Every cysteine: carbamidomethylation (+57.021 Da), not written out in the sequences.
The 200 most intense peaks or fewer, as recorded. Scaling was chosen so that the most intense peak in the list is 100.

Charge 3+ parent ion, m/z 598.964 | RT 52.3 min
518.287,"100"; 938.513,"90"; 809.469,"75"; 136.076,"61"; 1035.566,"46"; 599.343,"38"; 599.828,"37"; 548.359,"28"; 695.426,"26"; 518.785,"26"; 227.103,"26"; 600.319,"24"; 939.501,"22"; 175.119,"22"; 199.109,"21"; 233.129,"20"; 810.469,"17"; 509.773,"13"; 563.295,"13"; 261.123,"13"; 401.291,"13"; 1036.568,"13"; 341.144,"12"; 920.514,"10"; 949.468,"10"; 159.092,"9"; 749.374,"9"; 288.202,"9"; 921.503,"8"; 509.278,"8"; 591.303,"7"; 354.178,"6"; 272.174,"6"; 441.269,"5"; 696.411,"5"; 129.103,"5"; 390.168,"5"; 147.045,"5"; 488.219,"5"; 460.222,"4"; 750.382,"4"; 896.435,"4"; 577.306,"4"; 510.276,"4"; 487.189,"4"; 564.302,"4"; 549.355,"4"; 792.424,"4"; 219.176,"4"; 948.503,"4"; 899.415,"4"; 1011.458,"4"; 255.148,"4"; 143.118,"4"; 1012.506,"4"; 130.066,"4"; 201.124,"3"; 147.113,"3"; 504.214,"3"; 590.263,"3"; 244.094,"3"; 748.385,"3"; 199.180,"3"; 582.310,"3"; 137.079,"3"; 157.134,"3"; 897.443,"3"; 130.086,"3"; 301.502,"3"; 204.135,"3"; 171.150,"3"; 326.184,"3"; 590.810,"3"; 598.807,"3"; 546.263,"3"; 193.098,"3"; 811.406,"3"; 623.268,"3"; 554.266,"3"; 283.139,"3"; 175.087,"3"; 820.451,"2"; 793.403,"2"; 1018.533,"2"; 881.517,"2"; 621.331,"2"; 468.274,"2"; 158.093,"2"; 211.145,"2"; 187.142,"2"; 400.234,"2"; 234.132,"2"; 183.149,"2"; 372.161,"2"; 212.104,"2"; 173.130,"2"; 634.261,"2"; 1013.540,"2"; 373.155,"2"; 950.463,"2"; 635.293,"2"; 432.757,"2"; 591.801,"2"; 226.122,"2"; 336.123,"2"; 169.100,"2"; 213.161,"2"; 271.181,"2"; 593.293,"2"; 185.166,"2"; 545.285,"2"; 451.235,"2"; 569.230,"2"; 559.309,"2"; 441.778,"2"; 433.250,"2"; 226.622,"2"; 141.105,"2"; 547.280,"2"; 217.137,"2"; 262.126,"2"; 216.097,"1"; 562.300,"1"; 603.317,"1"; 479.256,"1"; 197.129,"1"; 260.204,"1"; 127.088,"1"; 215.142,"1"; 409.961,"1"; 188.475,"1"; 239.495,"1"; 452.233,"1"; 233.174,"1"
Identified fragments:
| m/z | ion |
|---|---|
| 175.119 | y1+ +R |
| 272.174 | y2+ +P |
| 400.234 | y3+ +Q |
| 563.295 | y4+ +Y |
| 749.374 | y5+ +W |
| 896.435 | y6+ +F |
| 1011.458 | y7+ +D |
| 212.104 | b3+ +PGG |
| 283.139 | b4+ +A |
| 354.178 | b5+ +A |
| 451.235 | b6+ +P |
| 621.331 | b8+ +LG |
| 899.415 | b10+ +YD |
| 158.093 | y1-NH3+ |
| 255.148 | y2-NH3+ |
| 545.285 | y4-H2O+ |
| 546.263 | y4-NH3+ |
| 603.317 | b8-H2O+ |
| 127.088 | a2+ |
| 326.184 | a5+ |
| 593.293 | p-NH3+++ |
| 136.076 | imm Y |
| 159.092 | imm W |
| 137.079 | imm Y isotope |
| 564.302 | y4+ isotope |
| 750.382 | y5+ isotope |
| 897.443 | y6+ isotope |
Potential peptides: {"PGGAAPLGYDFWYQPR": 0.99}
Monoisotopic mass: 1793.8526 Da
Share of listed intensity explained: 16%
Backbone bonds with an ion: 12 of 15
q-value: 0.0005
Source protein: Methanethiol oxidase (SELENBP1, Q13228)
Organism: Homo sapiens
Measured neutral mass: 1793.870 Da
Order not shown by the fragments: P1-G3, L7-G8

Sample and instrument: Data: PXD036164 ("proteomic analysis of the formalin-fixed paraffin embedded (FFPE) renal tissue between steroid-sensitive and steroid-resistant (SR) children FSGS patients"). Sample: Homo sapiens. Proteins were cut into peptides with trypsin. Instrument: Q Exactive HF, HCD.